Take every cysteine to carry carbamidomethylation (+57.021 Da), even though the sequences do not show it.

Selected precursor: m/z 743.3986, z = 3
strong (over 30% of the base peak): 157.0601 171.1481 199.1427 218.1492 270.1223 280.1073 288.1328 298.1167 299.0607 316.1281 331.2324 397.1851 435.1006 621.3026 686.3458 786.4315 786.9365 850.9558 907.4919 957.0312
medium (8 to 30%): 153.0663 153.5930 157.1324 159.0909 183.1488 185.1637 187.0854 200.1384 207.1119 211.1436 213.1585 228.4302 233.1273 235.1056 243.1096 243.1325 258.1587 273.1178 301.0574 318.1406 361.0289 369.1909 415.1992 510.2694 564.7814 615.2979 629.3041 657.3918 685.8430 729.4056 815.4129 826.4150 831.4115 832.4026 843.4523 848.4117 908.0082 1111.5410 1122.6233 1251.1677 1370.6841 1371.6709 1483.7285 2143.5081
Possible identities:
* EWVLENQANRPVYNALLAK	90%
Mods: none | Chemical formula: C101H158N28O29 | Precursor mass error: -0.4 ppm | Share of listed intensity explained: 40% | Bond coverage: 7 of 18 | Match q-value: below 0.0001 | From protein: Ketol-acid reductoisomerase (NADP(+)) (ilvC, A0A0K2G8M2) | Location: 288-306 | Protein's organism: Nitrospira moscoviensis | Residues whose order the peaks leave open: E1-W2, Q7-L16, A18-K19
Marked peaks:
159.0909 imm. W
200.1384 y2-H2O
218.1492 y2
288.1328 a2
298.1167 b2-H2O
316.1281 b2
331.2324 y3
397.1851 b3-H2O
415.1992 b3
510.2694 b4-H2O
729.4056 y13^2
786.4315 y14^2
786.9365 y14^2+i
848.4117 b14-H2O^2
850.9558 y15^2
907.4919 y16^2
957.0312 y17^2

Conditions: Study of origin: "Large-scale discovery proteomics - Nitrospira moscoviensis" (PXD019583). The material is from Nitrospira moscoviensis. Sample conditions: run type: fraction series; strain: M-1; genome: NZ_CP011801.1; material: cells; medium: NOB mineral salts medium with nitrite; setting: membrane bioreactor, steady state; extract: soluble protein fraction, high pH reversed-phase fractionated; fraction: high pH fraction 8. The enzyme used for digestion was trypsin. MS used: Q Exactive.